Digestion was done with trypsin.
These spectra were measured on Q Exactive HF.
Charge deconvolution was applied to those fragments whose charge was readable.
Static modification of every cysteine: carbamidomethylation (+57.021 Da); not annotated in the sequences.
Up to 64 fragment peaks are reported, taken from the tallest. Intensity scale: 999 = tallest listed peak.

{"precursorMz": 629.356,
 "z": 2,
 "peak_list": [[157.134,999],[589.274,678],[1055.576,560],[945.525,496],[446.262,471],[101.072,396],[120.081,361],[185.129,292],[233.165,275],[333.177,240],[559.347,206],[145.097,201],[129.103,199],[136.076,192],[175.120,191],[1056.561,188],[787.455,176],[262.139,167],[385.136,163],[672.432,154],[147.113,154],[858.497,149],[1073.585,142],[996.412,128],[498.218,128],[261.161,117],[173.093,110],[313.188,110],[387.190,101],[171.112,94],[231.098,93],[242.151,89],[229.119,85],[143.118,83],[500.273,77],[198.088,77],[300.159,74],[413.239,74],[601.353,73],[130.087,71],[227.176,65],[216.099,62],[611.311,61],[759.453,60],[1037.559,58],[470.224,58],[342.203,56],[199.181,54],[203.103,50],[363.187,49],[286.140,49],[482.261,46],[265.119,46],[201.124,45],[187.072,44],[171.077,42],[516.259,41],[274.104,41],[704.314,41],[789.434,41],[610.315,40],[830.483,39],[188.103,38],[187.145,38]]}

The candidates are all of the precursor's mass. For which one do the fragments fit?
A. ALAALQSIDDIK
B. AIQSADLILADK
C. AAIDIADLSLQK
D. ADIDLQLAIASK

B (AIQSADLILADK).

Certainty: confident, 99%
Fragment matches: [(101.072, "Q immonium"), (129.103, "y1-H2O"), (130.087, "y1-NH3"), (147.113, "y1"), (157.134, "a2"), (185.129, "b2"), (187.072, "int(AD)"), (188.103, "int(QS-CO)"), (198.088, "int(QS-H2O)"), (199.181, "int(LI-CO)"), (201.124, "int(DL-CO)"), (216.099, "int(QS)"), (227.176, "int(LI)"), (229.119, "int(DL)"), (242.151, "int(IQ)"), (262.139, "y2"), (274.104, "int(SAD)"), (300.159, "int(ADL)"), (313.188, "b3"), (333.177, "y3"), (342.203, "int(DLI)"), (387.190, "int(SADL)"), (413.239, "int(ADLI)"), (446.262, "y4"), (559.347, "y5"), (672.432, "y6"), (787.455, "y7"), (858.497, "y8"), (945.525, "y9"), (1055.576, "y10-H2O"), (1056.561, "y10-NH3"), (1073.585, "y10")]